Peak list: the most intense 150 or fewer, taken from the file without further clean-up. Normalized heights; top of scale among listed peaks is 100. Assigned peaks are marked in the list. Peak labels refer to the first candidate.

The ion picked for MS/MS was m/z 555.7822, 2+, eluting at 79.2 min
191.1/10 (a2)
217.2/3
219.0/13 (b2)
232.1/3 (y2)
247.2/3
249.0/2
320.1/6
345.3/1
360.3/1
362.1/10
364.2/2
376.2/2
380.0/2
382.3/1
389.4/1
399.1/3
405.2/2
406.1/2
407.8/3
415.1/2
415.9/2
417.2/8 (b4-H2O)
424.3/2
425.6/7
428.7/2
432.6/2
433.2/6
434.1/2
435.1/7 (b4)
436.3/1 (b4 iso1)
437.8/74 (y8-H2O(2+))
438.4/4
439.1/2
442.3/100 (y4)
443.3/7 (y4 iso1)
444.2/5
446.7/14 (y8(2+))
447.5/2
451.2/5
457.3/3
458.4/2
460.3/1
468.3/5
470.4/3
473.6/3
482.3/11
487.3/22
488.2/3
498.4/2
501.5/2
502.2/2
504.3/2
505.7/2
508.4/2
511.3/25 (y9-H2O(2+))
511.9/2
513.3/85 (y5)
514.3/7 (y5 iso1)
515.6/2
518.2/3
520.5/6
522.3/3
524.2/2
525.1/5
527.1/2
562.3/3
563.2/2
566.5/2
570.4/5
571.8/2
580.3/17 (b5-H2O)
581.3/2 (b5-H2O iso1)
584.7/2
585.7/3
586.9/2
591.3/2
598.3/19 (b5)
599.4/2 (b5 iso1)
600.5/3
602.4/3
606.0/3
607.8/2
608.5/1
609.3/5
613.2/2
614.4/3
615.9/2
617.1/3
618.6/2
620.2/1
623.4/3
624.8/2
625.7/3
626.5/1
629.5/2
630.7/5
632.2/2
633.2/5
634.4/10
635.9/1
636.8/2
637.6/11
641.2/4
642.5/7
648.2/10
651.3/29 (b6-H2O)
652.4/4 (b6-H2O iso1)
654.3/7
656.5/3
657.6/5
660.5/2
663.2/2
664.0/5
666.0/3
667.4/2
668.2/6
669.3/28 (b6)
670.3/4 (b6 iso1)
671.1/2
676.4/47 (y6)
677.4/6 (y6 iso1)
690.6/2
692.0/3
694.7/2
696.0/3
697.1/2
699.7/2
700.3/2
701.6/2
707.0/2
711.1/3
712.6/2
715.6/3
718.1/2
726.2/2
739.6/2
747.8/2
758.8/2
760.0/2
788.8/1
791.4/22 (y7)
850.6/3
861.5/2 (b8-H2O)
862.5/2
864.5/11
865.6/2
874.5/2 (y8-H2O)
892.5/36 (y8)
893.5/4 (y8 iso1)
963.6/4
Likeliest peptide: AFTDYAPLGR
Estimated confidence: firm
Next best: none
Formula: C51H75N13O15
Monoisotopic mass: 1109.5506 Da
Error: -0.6 ppm
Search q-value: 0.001
Precursor neutral mass: 1109.550 Da
Cleavage: one end was not made by the enzyme
Residues whose order the peaks leave open: A1-F2, P7-L8, G9-R10

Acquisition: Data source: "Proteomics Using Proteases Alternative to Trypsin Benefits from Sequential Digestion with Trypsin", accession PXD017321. Sample origin: Schizosaccharomyces pombe OY26. Recorded for this sample: strain: oy26; material: whole cell lysate; extract: in-gel digest with GluC. Proteolytic enzyme: Glu-C. Acquired on LTQ Orbitrap Elite with CID. Fragment m/z values are accurate only to about 0.5.